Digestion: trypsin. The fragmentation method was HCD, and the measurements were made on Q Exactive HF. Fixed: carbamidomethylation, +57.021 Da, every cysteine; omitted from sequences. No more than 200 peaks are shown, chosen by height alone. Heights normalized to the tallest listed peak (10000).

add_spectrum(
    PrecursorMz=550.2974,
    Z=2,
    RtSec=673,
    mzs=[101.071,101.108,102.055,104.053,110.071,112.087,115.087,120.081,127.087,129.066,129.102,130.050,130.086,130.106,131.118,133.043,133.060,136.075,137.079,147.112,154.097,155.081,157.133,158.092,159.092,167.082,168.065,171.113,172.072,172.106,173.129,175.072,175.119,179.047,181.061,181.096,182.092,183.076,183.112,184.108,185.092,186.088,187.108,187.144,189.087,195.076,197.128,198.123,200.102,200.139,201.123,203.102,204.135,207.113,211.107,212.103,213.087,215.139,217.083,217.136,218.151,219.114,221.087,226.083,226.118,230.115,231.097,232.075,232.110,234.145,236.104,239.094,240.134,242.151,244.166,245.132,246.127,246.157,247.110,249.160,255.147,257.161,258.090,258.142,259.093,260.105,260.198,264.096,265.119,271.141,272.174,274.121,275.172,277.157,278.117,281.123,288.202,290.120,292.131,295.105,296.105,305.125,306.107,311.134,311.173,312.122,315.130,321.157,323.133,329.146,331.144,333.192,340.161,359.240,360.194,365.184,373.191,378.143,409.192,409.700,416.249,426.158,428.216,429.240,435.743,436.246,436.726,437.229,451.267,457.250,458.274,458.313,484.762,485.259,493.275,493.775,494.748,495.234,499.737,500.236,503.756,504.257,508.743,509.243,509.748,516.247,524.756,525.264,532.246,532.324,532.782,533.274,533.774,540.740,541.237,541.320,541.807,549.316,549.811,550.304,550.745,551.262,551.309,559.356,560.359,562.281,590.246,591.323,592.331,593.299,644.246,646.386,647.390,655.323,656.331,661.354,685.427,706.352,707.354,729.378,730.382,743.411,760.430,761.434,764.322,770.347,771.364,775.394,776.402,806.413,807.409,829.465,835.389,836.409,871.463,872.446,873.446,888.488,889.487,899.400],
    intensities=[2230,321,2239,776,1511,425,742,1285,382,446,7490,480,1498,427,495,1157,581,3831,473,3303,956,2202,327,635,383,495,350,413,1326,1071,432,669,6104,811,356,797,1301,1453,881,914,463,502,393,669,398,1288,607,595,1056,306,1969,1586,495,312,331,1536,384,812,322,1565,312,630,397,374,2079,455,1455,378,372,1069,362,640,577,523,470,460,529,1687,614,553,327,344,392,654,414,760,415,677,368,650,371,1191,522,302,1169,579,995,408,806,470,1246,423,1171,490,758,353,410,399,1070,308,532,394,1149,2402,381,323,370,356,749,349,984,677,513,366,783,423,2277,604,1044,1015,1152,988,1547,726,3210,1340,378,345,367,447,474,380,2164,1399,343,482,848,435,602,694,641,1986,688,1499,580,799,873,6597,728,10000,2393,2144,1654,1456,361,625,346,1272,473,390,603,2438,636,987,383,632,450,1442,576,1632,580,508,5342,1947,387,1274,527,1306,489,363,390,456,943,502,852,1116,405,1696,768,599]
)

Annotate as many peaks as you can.
y1 (175.119) | y7 (760.430) | y9++ (493.275) | y6 (646.386) | y3 (359.240) | immonium Q (101.071) | y7 13C (761.434) | y8 (888.488) | y2 (246.157) | y9-NH3++ (484.762) | b2 (212.103) | y5 (559.356) | y9++ 13C (493.775) | b2-NH3 (195.076) | b3 (340.161) | b3-NH3 (323.133) | y4 (458.313) | a2 (184.108) | y8-NH3 (871.463) | y8-H2O++ (435.743) | y8 13C (889.487) | y9-NH3++ 13C (485.259) | y6 13C (647.390) | y1-NH3 (158.092) | immonium R-NH3 (112.087) | y8-H2O++ 13C (436.246) | y5 13C (560.359)

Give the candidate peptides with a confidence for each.
NPQNSTVLAR, 0.99